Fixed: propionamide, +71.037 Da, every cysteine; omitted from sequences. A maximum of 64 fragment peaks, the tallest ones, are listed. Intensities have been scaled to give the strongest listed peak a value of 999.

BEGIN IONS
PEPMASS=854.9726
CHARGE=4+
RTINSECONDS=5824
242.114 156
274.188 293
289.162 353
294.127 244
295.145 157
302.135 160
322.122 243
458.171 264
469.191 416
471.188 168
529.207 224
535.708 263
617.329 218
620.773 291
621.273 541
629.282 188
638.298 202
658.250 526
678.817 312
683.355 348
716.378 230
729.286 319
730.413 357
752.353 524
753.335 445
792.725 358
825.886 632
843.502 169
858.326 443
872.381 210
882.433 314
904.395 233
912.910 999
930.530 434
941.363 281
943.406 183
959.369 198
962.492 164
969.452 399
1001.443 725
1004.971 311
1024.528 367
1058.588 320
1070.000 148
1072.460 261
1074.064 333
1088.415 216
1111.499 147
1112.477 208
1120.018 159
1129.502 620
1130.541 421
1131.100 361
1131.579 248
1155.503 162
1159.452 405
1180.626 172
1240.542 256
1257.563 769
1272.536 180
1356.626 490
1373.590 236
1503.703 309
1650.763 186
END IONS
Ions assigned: 274.188 y(2)+ +VR; 617.329 y(5)+ +DLD; 730.413 y(6)+ +L; 843.502 y(7)+ +L; 930.530 y(8)+ +S; 1058.588 y(9)+ +Q; 1024.528 b(19)++; 683.355 b(19)+++; 1074.064 b(20)++ +V; 716.378 b(20)+++
Candidate peptides:
* ATISPLHLAAYHGHHQALEVLVQSLLDLDVR (0.90)
Formula: C154H246N44O44
Calculated mass: 3415.8365 Da
Mass error: +7.3 ppm
Explained intensity: 15%
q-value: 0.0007
Source protein: Serine/threonine-protein phosphatase 6 regulatory ankyrin repeat subunit A (ANKRD28, O15084)
Observed mass: 3415.861 Da
Stretches of unproven order: A1-E19, L21-V22, D27-D29, V30-R31

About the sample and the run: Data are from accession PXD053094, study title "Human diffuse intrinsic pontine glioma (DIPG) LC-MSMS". Sample source (organism): Homo sapiens. Recorded for this sample: material: anti-Flag immunoprecipitate from whole-cell lysate; extract: Flag affinity pull-down, SDS-PAGE gel bands. Digestion of the proteins employed trypsin. How were the spectra acquired? On Q Exactive HF, using HCD.